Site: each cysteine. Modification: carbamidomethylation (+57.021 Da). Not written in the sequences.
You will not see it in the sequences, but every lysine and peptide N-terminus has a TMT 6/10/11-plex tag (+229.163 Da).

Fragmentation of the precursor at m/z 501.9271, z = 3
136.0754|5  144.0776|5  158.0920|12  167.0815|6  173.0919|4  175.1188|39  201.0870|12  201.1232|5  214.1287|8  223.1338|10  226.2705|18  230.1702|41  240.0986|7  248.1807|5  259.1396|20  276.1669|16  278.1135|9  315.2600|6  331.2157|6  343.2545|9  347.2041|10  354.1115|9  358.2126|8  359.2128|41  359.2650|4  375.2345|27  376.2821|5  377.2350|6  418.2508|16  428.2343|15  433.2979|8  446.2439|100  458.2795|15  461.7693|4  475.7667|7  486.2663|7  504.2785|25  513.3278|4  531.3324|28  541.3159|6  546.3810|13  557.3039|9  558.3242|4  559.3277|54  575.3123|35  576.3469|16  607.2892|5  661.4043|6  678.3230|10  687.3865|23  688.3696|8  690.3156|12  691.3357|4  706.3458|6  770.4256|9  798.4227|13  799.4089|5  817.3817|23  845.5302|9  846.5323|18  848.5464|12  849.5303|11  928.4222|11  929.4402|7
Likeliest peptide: ESLQQ[Ammonia-loss]MAEVTR, probability 90%
Modifications: ammonia loss on Q5
Chemical formula: C60[13C]4H107N16[15N]O22S
Precursor mass error: -0.5 ppm
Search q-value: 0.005
From protein: Glucosidase 2 subunit beta (PRKCSH, P14314)
Location: 125-135
Species: Homo sapiens
Precursor neutral mass: 1502.759 Da
Order not shown by the fragments: none
Assignments: 446.2439 -> b2, 559.3277 -> b3, 359.2128 -> b1, 230.1702 -> cleaved tag, 175.1188 -> y1, 575.3123 -> y5, 531.3324 -> a3, 375.2345 -> y3, 504.2785 -> y4, 817.3817 -> y7, 687.3865 -> b4, 259.1396 -> y2-NH3, 276.1669 -> y2, 418.2508 -> a2, 428.2343 -> b2-H2O, 798.4227 -> b5, 201.0870 -> internal AE, 158.0920 -> y1-NH3, 928.4222 -> y8-NH3, 557.3039 -> y5-H2O, 770.4256 -> a5, 358.2126 -> y3-NH3, 486.2663 -> y4-H2O, 240.0986 -> internal QQ[Ammonia-loss], 541.3159 -> b3-H2O, 331.2157 -> a1, 706.3458 -> y6, 201.1232 -> internal SL, 173.0919 -> internal AE-CO

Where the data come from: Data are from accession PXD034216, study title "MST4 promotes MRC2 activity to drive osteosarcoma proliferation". Sample from Homo sapiens. Experimental condition: strain: SaOS-2; material: osteosarcoma cells; tmt mix: MST4 overexpression and empty vector control, three replicates each. Digestion enzyme: trypsin. Run on Orbitrap Fusion, fragmented with HCD.